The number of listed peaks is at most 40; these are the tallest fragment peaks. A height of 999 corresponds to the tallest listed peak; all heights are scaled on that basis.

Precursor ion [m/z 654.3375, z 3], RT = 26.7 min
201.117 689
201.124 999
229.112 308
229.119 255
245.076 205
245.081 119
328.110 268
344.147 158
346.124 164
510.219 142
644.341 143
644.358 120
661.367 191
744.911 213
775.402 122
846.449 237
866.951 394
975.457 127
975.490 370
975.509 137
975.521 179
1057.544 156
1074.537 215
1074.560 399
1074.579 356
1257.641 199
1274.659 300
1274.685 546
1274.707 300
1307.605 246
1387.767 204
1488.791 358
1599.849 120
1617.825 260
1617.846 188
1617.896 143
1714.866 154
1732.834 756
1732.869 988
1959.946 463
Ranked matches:
#1 DLDETISIVEANPRKFN (99%)
Modifications: none
Precursor mass error: +0.3 ppm
Explained intensity: 54%
Bonds covered: 9 of 16
Organism: Homo sapiens
Stretches of unproven order: D1-L2, S7-I8, A11-N12, P13-N17
Peak annotations:
661.367	y5
846.449	y7 +AN
975.509	y8 +E
1074.560	y9 +V
1274.685	y11 +SI
1387.767	y12 +I
1488.791	y13 +T
744.911	y13^2
1617.846	y14 +E
1732.869	y15 +D
866.951	y15^2
229.119	b2 +DL
344.147	b3 +D
644.358	y5-NH3
1057.544	y9-NH3
1257.641	y11-NH3
1599.849	y14-H2O
1714.866	y15-H2O
201.124	a2
245.076	int(DE)
346.124	int(DET)

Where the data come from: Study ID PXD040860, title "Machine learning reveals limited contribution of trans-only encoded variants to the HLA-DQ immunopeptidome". The sample was sourced from Homo sapiens. Recorded for this sample: run type: fraction series; strain: IHW09084; material: HLA-homozygous B lymphoblastoid cells; medium: RPMI with 15% fetal bovine serum and sodium pyruvate; extract: HLA-DQ-bound peptides (SPVL3 antibody affinity eluate); fraction: RP-HPLC fraction 22. Which protease was used? None; the peptides were measured undigested. Data acquired on TripleTOF 5600.